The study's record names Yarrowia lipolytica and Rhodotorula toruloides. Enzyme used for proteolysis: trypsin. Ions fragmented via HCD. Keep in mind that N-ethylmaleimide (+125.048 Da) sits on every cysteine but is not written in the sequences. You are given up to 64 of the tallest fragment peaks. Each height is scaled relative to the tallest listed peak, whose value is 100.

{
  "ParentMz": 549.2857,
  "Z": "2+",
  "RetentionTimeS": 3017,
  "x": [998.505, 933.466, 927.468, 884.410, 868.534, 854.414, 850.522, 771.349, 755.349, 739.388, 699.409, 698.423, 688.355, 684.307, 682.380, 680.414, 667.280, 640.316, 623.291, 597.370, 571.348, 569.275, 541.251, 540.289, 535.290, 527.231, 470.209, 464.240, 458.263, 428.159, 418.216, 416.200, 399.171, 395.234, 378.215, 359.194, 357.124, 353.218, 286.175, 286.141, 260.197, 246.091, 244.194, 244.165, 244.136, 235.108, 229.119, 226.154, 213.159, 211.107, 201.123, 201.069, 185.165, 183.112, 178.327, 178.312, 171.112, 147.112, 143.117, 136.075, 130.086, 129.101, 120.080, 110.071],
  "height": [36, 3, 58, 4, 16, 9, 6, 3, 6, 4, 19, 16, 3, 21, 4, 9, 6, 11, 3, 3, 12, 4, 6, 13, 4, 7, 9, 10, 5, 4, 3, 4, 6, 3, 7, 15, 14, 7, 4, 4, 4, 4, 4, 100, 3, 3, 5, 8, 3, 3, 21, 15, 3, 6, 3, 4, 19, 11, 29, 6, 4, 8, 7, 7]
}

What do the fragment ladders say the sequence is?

The precursor, m/z 549.2857 with charge state 2+, has neutral mass 1096.557 Da.

Reading the y ions from the C-terminus, with water plus a proton (19.018) as the start:
y1 147.112: +128.094 = K
y2 244.165: +97.053 = P
y3 359.194: +115.029 = D
y4 458.263: +99.069 = V
y5 571.348: +113.085 = L/I
y6 699.409: +128.061 = Q
y7 927.468: +228.059 = C(+125.05)
y8 998.505: +71.037 = A
From the last y ion to the whole peptide (MH+): 99.06 = V

b series, reading in from the N-terminus, initial value a proton (1.007):
b2 171.112: +170.105 = a gap that may be A + V, or G + L/I (this step gives no order)
b3 399.171: +228.059 = C(+125.05)
b4 527.231: +128.060 = Q
b5 640.316: +113.085 = L/I
b6 739.388: +99.072 = V
b7 854.414: +115.026 = D
(MH+ - H2O) less the final b ion: 225.14 = a gap that may be K + P (this step gives no order)

The sequence assigned to this spectrum is VACQLVDPK, and its computed mass is 1096.559 Da. The masses do not tell L from I, so that choice is not read from the ladders.

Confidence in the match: secure
Fragment matches: 244.165 is y2 | 927.468 is y7 | 998.505 is y8 | 143.117 is a2 | 171.112 is b2 | 699.409 is y6 | 359.194 is y3 | 357.124 is int. CQ | 540.289 is precursor-H2O^2 | 571.348 is y5 | 640.316 is b5 | 147.112 is y1 | 464.240 is y7^2 | 470.209 is int. CQL | 854.414 is b7 | 226.154 is y2-H2O | 129.101 is y1-H2O | 527.231 is b4 | 399.171 is b3 | 458.263 is y4 | 739.388 is b6 | 428.159 is int. ACQ | 682.380 is y6-NH3 | 286.175 is y5^2 | 130.086 is y1-NH3 | 569.275 is int. CQLV | 185.165 is int. LV-CO | 933.466 is b8-H2O | 213.159 is int. LV | 623.291 is b5-NH3